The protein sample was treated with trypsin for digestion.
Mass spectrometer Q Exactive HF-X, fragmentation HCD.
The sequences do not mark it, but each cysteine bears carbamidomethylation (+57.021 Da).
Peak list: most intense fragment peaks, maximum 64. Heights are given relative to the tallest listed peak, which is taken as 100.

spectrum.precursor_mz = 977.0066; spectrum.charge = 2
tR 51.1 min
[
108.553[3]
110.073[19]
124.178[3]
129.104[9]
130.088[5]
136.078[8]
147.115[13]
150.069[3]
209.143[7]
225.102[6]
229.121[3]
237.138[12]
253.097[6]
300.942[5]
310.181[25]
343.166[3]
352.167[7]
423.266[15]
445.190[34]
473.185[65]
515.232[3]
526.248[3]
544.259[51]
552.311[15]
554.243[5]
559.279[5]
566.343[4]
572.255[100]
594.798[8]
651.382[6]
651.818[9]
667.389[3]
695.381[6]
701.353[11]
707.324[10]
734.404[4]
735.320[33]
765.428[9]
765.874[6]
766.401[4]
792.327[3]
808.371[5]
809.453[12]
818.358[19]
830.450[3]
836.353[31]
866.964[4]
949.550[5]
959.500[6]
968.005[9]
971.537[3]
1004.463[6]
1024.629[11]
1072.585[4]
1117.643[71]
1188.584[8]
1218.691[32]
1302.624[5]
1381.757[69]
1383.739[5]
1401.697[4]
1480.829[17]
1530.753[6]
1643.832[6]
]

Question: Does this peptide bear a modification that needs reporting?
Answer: Modifications to report: none.

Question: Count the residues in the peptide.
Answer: Length: 17 residues.

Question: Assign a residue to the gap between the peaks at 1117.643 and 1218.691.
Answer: The difference is 101.048, which corresponds to threonine (T), residue mass 101.048.

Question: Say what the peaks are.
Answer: y1 +K (147.12) | y2 +Y (310.18) | y3 +L (423.27) | y4 +E (552.31) | y5 +V (651.38) | y6 +N (765.43) | y8 +LA (949.55) | y10 +PA (1117.64) | y11 +T (1218.69) | y12 +Y (1381.76) | y13 +V (1480.83) | y14^2 +H (809.45) | y15^2 +D (866.96) | b4 (473.19) | b5 +V (572.26) | b6 +Y (735.32) | b9 +TPA (1004.46) | b10^2 +L (559.28) | b11 +A (1188.58) | b11^2 (594.80) | b12 +N (1302.62) | b12^2 (651.82) | b13 +V (1401.70) | b13^2 (701.35) | b14 +E (1530.75) | b14^2 (765.87) | b15 +L (1643.83) | y1-H2O (129.10) | y1-NH3 (130.09) | b5-H2O (554.24) | b7-H2O (818.36) | a4 (445.19) | a5 (544.26) | a6 (707.32) | p-H2O^2 (968.01) | HV-CO internal (209.14) | DH-CO internal (225.10) | VE internal (229.12) | HV internal (237.14) | DH internal (253.10) | NVE internal (343.17) | DHV internal (352.17) | YDHV internal (515.23) | immonium H (110.07) | immonium Y (136.08)

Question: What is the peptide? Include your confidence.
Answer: GYDHVYTPALANVELYK
Estimated confidence: high